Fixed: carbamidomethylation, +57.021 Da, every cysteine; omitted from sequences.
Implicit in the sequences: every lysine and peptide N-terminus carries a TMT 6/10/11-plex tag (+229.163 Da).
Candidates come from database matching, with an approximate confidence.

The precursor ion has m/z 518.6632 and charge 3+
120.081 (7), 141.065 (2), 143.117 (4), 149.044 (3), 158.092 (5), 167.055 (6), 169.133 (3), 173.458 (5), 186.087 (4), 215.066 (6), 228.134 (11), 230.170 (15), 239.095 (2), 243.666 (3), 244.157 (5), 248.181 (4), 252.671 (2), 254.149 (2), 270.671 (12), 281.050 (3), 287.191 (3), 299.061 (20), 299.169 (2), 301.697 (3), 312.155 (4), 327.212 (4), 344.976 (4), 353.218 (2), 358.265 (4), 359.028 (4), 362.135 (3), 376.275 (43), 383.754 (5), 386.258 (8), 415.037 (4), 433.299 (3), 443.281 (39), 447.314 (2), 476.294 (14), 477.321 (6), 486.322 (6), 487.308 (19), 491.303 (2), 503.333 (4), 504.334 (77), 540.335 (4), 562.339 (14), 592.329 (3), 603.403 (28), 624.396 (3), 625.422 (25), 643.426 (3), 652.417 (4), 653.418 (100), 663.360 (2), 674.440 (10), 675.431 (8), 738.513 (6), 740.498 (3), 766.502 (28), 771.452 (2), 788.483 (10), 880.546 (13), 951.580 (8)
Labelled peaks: y1 +K = 376.275, y2 +Q = 504.334, y2^2 = 252.671, y3 +V = 603.403, y4 +A = 674.440, y5 +N = 788.483, b1 +G = 287.191, b2 +V = 386.258, b3 +G = 443.281, b4 +P = 540.335, b5 +L = 653.418, b6 +L = 766.502, b7 +N = 880.546, b8 +A = 951.580, y2-H2O = 486.322, y2-NH3 = 487.308, y2-NH3^2 = 244.157, y5-NH3 = 771.452, a2 = 358.265, a5 = 625.422, NA-CO internal = 158.092, NA internal = 186.087, LN internal = 228.134, VGP internal = 254.149, LNA internal = 299.169, whole tag = 230.170
Candidate: GVGPLLNAVQK - almost certain
Modified residues: only the fixed ones | Backbone bonds with an ion: 10 of 10 | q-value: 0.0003 | Measured neutral mass: 1552.968 Da | Order not fixed by the main ion series: none

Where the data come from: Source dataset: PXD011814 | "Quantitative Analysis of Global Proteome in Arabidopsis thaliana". The analysed material came from Arabidopsis thaliana. Recorded for this sample: material: seedling. The protease here was trypsin. Acquired on Q Exactive with HCD.